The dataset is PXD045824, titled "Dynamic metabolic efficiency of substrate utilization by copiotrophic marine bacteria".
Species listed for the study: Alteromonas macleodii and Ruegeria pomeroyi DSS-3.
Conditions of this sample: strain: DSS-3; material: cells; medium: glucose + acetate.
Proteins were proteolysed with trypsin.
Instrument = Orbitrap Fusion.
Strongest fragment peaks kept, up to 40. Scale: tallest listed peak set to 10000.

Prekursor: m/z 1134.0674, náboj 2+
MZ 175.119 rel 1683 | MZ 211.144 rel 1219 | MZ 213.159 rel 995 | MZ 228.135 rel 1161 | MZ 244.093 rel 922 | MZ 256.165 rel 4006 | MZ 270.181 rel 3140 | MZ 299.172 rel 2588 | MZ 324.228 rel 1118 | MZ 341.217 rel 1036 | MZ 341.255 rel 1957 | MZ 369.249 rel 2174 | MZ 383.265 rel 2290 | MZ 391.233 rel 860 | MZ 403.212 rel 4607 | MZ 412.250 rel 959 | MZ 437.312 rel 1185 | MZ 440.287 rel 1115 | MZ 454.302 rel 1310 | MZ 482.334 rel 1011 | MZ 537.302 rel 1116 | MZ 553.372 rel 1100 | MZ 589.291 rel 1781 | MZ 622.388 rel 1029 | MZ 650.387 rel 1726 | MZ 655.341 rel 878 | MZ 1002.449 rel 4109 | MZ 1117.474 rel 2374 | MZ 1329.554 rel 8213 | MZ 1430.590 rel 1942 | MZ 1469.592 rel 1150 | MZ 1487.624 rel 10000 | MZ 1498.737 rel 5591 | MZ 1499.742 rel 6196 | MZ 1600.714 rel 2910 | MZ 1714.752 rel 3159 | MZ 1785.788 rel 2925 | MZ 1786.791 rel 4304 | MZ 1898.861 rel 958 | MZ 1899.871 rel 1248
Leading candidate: VGVLLANLGTPDDYSYWPMR
Chance of being right: 90%
Other candidates: none
Chemical formula: C104H155N25O30S | Intensity explained: 86% | Taxon: Ruegeria pomeroyi | Precursor neutral mass: 2266.120 Da | Residues the ladder does not order: V1-V3, P11-D12, Y14-Y16, P18-M19
Peaks accounted for: 1487.624 = y12 | 1329.554 = y10 | 1499.742 = b15-NH3 M+1 | 1498.737 = b15-NH3 | 403.212 = y3 | 1786.791 = y15 M+1 | 1002.449 = y7 | 256.165 = b3 | 1714.752 = y14 | 270.181 = internal GVL | 1785.788 = y15 | 1600.714 = y13 | 299.172 = internal LAN | 1117.474 = y8 | 383.265 = internal GVLL | 369.249 = b4 | 341.255 = a4 | 1430.590 = y11 | 589.291 = y4 | 650.387 = b7-NH3 | 175.119 = y1 | 1899.871 = y16 M+1 | 228.135 = internal NL | 553.372 = b6 | 482.334 = b5 | 213.159 = internal VL | 1898.861 = y16